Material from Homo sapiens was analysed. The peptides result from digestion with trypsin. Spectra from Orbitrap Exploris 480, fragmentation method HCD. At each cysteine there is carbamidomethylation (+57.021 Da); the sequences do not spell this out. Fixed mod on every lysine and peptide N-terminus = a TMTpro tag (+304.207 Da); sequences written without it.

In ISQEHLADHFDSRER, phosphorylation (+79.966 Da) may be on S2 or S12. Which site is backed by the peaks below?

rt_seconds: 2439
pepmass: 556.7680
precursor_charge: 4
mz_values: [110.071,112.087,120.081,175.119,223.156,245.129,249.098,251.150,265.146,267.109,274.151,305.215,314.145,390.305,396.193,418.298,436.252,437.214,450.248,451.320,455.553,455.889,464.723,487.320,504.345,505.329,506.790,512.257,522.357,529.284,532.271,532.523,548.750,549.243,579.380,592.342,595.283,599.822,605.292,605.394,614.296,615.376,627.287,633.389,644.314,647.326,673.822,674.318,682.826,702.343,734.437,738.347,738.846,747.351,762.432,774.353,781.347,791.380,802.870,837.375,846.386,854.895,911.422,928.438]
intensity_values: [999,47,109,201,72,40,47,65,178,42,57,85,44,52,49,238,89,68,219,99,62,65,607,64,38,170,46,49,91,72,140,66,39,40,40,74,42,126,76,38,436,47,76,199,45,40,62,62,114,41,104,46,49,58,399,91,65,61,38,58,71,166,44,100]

ISQEHLADHFDS[Phospho]RER, with S12 as the site. Judged by b5²⁺ at 450.248, b3 at 633.389 and b4 at 762.432, the fit is to S12 and not to S2.

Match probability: 0.99
Interpreted peaks: H immonium 110.07 | R-NH3 immonium 112.09 | F immonium 120.08 | y1 175.12 | HL-CO internal 223.16 | EH-H2O internal 249.10 | HL internal 251.15 | y4-H3PO4²⁺ 265.15 | EH internal 267.11 | whole tag 305.22 | a1 390.31 | y6-H3PO4²⁺ 396.19 | b1 418.30 | HLAD internal 437.21 | b5²⁺ 450.25 | y7-H3PO4²⁺ 464.72 | b2-H2O 487.32 | b2 505.33 | b6²⁺ 506.79 | y4-H3PO4 529.28 | parent-H3PO4⁴⁺ 532.27 | parent-H3PO4⁴⁺ iso1 532.52 | b8²⁺ 599.82 | a3 605.39 | y10-H3PO4²⁺ 614.30 | b3-H2O 615.38 | b3 633.39 | y5-H3PO4 644.31 | y11-H3PO4²⁺ 682.83 | a4 734.44 | y12-H3PO4²⁺ 747.35 | b4 762.43 | y6-H3PO4 791.38 | y14-H3PO4²⁺ 854.90 | y7-H3PO4 928.44